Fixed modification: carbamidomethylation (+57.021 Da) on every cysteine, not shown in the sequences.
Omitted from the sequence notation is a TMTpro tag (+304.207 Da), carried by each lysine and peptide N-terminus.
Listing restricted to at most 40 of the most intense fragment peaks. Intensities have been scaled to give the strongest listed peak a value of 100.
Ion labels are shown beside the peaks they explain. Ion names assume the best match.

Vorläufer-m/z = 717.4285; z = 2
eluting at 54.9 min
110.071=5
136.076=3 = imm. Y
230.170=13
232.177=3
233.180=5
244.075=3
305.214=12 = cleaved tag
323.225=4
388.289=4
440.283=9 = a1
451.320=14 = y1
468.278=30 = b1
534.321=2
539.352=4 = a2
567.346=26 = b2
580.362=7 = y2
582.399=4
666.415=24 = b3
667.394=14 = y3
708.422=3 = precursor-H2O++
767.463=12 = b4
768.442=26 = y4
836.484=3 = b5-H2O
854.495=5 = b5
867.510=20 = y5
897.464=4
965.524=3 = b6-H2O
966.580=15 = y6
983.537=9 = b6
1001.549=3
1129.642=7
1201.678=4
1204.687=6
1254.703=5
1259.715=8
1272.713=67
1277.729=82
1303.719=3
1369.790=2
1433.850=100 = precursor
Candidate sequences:
- YVVTSEK 99%
Modifications: only the fixed ones
Theoretical neutral mass: 1432.8423 Da
Error: +0.1 ppm

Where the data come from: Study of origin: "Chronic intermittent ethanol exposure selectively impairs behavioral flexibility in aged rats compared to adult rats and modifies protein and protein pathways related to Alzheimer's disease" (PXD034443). Sample species: Rattus norvegicus. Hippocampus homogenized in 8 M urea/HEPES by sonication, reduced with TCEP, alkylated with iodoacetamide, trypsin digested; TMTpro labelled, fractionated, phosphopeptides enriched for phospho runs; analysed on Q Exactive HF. The sample: material: hippocampus; time: young adult (8 weeks old at start); tmt mix: ethanol gavage and water gavage rats; fraction: 8. The proteins were cleaved with trypsin. Instrument = Q Exactive HF.